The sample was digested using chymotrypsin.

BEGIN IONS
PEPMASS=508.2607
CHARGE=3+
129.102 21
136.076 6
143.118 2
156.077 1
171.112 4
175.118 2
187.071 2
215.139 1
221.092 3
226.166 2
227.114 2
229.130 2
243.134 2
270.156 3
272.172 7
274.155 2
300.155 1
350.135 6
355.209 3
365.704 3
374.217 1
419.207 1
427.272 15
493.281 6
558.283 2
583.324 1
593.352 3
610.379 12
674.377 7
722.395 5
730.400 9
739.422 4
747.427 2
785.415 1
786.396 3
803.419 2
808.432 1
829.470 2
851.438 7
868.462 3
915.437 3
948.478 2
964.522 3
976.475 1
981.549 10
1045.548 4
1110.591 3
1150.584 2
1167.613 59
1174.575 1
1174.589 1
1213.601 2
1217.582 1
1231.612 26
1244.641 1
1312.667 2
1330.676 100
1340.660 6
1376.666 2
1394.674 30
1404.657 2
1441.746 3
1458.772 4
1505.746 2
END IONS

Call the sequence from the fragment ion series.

The 3+ precursor ion, m/z 508.2607, has neutral mass 1521.760 Da.

y fragments, read from the C-terminus, starting with one water and one proton (19.018):
y1 175.118: +156.100 = R
y2 272.172: +97.054 = P
y3 419.207: +147.035 = M(+15.99)
y5 674.377: +255.170 = a gap that could be R + V
y6 803.419: +129.042 = E
y8 1045.548: +242.129 = a gap that could be E + L/I, or K + N
y9 1174.589: +129.041 = E
y10 1231.612: +57.023 = G
y11 1394.674: +163.062 = Y
Whole peptide (MH+) minus the last y ion: 128.09 = K

Sequence with mass gaps: KYGE<242.129>E<255.170>M[+15.9949]PR.

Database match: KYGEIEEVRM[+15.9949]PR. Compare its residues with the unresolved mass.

242.129: IE, 242.127 by calculation
255.170: VR, 255.170 by calculation
Whole peptide: calculated 1521.761 Da, measured 1521.760.

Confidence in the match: firm
Ions assigned:
y1 175.118
y2 272.172
y3 419.207
y5 674.377
y6 803.419
y8 1045.548
y9 1174.589
y10 1231.612
y11 1394.674
y3-CH4SO 355.209
y4-NH3 558.283
y5-CH4SO 610.379
y6-CH4SO 739.422
y6-H2O 785.415
y6-NH3 786.396
y7-CH4SO 868.462
y7-NH3 915.437
y8-CH4SO 981.549
y9-CH4SO 1110.591
y10-CH4SO 1167.613
y10-H2O 1213.601
y11-CH4SO 1330.676
y11-H2O 1376.666
b2-H2O 274.155
internal GEI 300.155
internal YGE 350.135
Imm-Y 136.076